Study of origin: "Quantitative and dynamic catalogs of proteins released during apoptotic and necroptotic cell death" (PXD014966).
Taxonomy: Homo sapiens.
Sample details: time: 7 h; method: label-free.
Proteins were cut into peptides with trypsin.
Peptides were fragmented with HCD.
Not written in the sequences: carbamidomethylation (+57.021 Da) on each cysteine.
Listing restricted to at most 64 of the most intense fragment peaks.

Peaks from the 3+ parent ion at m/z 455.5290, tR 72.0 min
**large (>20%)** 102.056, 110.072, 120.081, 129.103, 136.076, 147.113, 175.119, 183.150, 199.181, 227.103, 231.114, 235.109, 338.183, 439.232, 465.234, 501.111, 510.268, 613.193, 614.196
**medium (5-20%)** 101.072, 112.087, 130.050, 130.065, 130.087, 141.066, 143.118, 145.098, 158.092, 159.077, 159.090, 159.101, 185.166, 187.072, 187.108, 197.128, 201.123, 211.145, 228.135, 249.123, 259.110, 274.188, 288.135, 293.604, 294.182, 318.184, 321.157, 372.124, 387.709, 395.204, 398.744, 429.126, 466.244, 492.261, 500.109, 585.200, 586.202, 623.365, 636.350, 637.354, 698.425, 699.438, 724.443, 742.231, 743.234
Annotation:
immonium E	102.06
immonium R-NH3	112.09
immonium Y	136.08
y1-NH3	158.09
y1	175.12
y2-NH3	321.16
y2	338.18
y3	439.23
y4-H2O	492.26
b4	500.11
y4	510.27
b5	613.19
b6	742.23
Putative IDs:
- M(ox)ALDIEIATYR with an iron(III) ion in place of three protons (+52.911 Da) (unlocalised) 0.90